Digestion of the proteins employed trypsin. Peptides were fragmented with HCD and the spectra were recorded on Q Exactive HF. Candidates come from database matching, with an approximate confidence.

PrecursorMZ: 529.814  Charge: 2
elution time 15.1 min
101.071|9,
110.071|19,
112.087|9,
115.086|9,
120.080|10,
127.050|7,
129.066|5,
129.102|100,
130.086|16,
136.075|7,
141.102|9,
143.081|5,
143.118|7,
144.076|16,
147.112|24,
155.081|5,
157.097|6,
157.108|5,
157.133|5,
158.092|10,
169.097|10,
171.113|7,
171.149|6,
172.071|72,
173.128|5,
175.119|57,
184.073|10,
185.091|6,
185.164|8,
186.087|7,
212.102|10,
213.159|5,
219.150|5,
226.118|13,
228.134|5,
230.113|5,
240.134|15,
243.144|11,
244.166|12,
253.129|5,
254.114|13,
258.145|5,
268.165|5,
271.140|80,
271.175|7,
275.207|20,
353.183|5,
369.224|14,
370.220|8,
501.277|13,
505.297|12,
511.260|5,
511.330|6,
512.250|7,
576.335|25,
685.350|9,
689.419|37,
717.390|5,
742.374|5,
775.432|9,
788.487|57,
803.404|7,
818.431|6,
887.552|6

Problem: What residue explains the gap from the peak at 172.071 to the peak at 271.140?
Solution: The difference is 99.069, which corresponds to valine (V), residue mass 99.068.

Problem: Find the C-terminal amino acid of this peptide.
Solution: Lysine, i.e. K.

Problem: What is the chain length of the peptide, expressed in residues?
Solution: Residues: 10.

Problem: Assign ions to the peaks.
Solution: 129.102 (y1-H2O); 130.086 (y1-NH3); 144.076 (a2); 147.112 (y1); 157.097 (internal GV); 172.071 (b2); 185.164 (internal VL-CO); 213.159 (internal VL); 240.134 (internal EK-H2O); 243.144 (a3); 253.129 (b3-H2O); 254.114 (b3-NH3); 258.145 (internal EK); 271.140 (b3); 275.207 (y2); 353.183 (b4-NH3); 505.297 (y4); 576.335 (y5); 689.419 (y6); 788.487 (y7); 887.552 (y8)

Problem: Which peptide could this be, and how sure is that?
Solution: NGVVLATEKK
How sure: very high

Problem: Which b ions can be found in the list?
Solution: b2 and b3.

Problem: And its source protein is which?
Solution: Proteasome alpha-type subunits domain-containing protein (PCOR1329_LOCUS17979, A0ABN9R682, Prorocentrum cordatum), residues 106 to 115.

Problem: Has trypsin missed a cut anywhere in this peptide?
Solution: 1, C-terminal to K9.